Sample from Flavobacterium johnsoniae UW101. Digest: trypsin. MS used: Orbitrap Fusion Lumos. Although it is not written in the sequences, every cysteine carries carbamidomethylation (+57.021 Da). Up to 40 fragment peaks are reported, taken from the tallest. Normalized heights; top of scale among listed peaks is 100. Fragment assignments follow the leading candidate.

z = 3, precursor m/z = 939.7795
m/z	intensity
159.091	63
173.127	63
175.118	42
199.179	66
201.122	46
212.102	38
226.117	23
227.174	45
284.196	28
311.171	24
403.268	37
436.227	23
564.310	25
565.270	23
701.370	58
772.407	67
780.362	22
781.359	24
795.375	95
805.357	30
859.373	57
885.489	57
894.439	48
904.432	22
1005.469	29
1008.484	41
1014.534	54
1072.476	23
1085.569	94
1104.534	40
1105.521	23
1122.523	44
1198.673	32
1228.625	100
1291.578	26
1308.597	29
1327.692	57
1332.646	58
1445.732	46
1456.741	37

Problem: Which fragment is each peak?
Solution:
mz,ion
175.118,y1 +R
436.227,y3 +FN
565.270,y4 +E
859.373,y6 +FM(+15.99)
1072.476,y8 +NV
201.122,b2 +SL
780.362,b7
1005.469,b9 +PQ
1104.534,b10 +V
1332.646,b12 +VE
1445.732,b13 +I
795.375,y6-64
894.439,y7-64
1008.484,y8-64
1122.523,y9-64
1308.597,y10-64
173.127,a2
159.091,imm W

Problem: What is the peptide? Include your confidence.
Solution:
  SLVNNDHPQVVEIWNNVFM(+15.99)EFNR	very high

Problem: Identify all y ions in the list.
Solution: y1, y3, y4, y6 and y8.

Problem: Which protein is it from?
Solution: Alanine--tRNA ligase (alaS, A5FIP9), residues 197 to 219.

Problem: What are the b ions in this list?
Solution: b2, b7, b9, b10, b12 and b13.